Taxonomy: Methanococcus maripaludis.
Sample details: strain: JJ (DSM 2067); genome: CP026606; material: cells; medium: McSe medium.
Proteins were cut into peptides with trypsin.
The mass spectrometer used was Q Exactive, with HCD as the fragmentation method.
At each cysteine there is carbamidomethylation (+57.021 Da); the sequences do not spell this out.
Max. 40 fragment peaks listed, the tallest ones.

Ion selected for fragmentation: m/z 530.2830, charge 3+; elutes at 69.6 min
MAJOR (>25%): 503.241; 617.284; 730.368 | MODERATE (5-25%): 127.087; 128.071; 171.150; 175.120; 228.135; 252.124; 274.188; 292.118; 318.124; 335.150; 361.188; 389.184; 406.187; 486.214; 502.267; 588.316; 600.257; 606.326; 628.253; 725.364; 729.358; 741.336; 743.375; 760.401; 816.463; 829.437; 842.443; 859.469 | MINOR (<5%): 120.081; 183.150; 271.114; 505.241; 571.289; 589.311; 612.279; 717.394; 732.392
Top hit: LPSGFSK(carb)VLNPACR
Match confidence: fairly confident, 90%
Monoisotopic mass: 1587.8191 Da; Explained intensity: 69%; Protein match: Large ribosomal subunit protein uL2 (rpl2, Q6LX08); Position in protein: 144-157; Neutral mass: 1587.827 Da
Fragment ions:
Imm-F: 120.081
y1: 175.120
a2: 183.150
int(LN): 228.135
y4^2: 252.124
y2-17: 318.124
y2: 335.150
int(PSGF): 389.184
y3: 406.187
y4-17: 486.214
b5: 502.267
y4: 503.241
b6-18: 571.289
y5-17: 600.257
y5: 617.284
y6: 730.368
b7-17: 743.375
b7: 760.401
y7: 829.437
b8-17: 842.443
b8: 859.469